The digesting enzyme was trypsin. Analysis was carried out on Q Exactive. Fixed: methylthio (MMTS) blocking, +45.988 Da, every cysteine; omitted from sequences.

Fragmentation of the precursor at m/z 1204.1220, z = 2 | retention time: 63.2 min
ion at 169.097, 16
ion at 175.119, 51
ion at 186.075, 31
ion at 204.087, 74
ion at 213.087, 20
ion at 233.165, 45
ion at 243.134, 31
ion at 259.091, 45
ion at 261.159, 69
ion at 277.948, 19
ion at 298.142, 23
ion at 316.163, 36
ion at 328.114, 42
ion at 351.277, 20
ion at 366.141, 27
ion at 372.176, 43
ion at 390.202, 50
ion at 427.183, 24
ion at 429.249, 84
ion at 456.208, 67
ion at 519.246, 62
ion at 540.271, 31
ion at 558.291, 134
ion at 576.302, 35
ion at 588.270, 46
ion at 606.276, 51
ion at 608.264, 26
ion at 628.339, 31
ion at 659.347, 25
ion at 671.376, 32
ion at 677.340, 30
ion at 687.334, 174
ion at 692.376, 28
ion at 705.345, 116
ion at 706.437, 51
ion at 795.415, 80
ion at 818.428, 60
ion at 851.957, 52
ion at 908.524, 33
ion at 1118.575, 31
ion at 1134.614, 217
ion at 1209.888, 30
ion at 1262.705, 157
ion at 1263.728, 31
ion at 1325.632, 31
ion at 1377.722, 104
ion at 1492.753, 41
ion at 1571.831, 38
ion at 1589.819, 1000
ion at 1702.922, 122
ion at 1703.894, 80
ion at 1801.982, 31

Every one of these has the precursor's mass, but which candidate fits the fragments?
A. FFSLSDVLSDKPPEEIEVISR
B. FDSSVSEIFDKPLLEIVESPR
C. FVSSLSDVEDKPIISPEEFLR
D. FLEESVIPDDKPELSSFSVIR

D

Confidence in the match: confident, 99%
Ions assigned:
* 175.119 = y1
* 908.524 = y8
* 1134.614 = y10
* 1262.705 = y11
* 1377.722 = y12
* 1492.753 = y13
* 1589.819 = y14
* 795.415 = y14(2+)
* 1702.922 = y15
* 851.957 = y15(2+)
* 1801.982 = y16
* 261.159 = b2
* 390.202 = b3
* 519.246 = b4
* 606.276 = b5
* 705.345 = b6
* 818.428 = b7
* 588.270 = b5-18
* 687.334 = b6-18
* 677.340 = b12-17(2+)
* 233.165 = a2
* 213.087 = int. PD
* 243.134 = int. LE
* 259.091 = int. EE
* 328.114 = int. PDD
* 372.176 = int. LEE
* 456.208 = int. PDDK